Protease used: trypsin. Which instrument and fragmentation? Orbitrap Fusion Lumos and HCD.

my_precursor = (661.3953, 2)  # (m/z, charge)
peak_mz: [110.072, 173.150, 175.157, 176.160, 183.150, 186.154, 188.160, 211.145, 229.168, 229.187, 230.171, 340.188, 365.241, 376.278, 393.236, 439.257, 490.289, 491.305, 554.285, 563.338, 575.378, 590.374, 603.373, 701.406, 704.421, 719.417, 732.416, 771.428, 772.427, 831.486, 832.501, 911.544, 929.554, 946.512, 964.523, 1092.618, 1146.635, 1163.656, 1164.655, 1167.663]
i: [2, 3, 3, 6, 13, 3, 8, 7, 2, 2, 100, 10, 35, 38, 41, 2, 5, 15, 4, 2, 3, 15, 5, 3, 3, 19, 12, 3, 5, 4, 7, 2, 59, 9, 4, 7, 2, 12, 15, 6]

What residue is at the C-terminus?
Lysine, i.e. K.

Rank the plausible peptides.
- (+229.16)-YPIEVDK(+229.16) 99%

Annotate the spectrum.
y1 (376.278), y2 (491.305), y3 (590.374), y4 (719.417), y5 (832.501), y6 (929.554), b1 (393.236), b2 (490.289), b3 (603.373), b4 (732.416), b5 (831.486), b6 (946.512), y4-18 (701.406), y6-18 (911.544), a1 (365.241), a3 (575.378), a4 (704.421), int(PI-28) (183.150), int(PI) (211.145), int(PIE) (340.188), int(PIEV) (439.257), int(PIEVD) (554.285), intact tag (230.171)

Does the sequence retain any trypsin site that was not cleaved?
Zero missed sites.

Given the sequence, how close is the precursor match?
By calculation the m/z is 661.3920, which means an error of +5.0 ppm.

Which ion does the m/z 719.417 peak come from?
The signal at m/z 719.417 is annotated y4: the last 4 residues (EVDK), charge 1+.